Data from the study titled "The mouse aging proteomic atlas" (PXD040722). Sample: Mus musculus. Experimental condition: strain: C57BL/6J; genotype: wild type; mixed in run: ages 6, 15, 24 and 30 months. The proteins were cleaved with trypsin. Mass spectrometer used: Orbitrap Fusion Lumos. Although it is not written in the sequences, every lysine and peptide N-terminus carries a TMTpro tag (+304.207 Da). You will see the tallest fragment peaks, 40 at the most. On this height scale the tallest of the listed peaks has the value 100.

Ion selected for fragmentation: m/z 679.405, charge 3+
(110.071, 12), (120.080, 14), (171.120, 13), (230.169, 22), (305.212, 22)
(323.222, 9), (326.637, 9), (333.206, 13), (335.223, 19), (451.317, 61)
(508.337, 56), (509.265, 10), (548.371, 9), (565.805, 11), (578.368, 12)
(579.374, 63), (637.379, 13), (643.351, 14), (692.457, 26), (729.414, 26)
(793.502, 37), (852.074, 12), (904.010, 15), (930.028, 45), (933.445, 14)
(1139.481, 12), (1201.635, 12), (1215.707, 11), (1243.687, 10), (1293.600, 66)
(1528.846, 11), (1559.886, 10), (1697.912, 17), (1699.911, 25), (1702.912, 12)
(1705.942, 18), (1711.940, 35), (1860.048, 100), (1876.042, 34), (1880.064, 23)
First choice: RP(ox)GEEGAILTLAGK
Estimated confidence: 65%
Lower-ranked matches: something unlisted, probability 35%
Neutral mass: 2035.193 Da
Marked peaks:
(110.071, 12) (?), (120.080, 14) (?), (171.120, 13) (?), (230.169, 22) (?), (305.212, 22) (intact tag)
(323.222, 9) (?), (326.637, 9) (?), (333.206, 13) (?), (335.223, 19) (?), (451.317, 61) (y1)
(508.337, 56) (y2), (509.265, 10) (b7(2+)), (548.371, 9) (?), (565.805, 11) (b8(2+)), (578.368, 12) (?)
(579.374, 63) (y3), (637.379, 13) (?), (643.351, 14) (?), (692.457, 26) (y4), (729.414, 26) (b11(2+))
(793.502, 37) (y5), (852.074, 12) (?), (904.010, 15) (?), (930.028, 45) (?), (933.445, 14) (?)
(1139.481, 12) (?), (1201.635, 12) (?), (1215.707, 11) (?), (1243.687, 10) (b9), (1293.600, 66) (?)
(1528.846, 11) (b12), (1559.886, 10) (?), (1697.912, 17) (?), (1699.911, 25) (?), (1702.912, 12) (?)
(1705.942, 18) (?), (1711.940, 35) (?), (1860.048, 100) (?), (1876.042, 34) (?), (1880.064, 23) (?)